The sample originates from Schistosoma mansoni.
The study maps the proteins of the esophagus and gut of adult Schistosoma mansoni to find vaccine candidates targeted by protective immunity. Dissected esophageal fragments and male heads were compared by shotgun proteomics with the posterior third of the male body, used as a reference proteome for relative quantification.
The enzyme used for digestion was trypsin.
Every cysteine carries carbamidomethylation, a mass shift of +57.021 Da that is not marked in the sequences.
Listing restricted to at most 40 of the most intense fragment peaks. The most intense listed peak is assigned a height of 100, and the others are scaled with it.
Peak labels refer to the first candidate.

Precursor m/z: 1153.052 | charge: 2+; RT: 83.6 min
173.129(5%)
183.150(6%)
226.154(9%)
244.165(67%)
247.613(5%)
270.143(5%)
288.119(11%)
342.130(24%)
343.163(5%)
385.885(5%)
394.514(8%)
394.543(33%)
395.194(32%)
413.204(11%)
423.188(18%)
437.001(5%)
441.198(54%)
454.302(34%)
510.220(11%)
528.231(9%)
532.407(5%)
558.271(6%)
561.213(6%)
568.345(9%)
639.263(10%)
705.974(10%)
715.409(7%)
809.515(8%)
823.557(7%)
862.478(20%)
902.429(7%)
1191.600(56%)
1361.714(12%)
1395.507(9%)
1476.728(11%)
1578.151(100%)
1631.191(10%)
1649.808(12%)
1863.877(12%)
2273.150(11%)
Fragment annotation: 244.165: y2, 454.302: y4, 568.345: y5, 715.409: y6, 862.478: y7, 1191.600: y10, 1361.714: y12, 1476.728: y13, 342.130: b3, 441.198: b4, 528.231: b5, 226.154: y2-H2O, 423.188: b4-H2O, 510.220: b5-H2O, 639.263: b6-H2O, 413.204: a4, 288.119: internal-SEA
Rank 1: (-17.03)-QETVSEATDGIEAEFFNPIPK
How sure: 0.99
Molecular formula: C103H153N23O37; Matched intensity: 54%; Species: Schistosoma mansoni; Observed mass: 2304.089 Da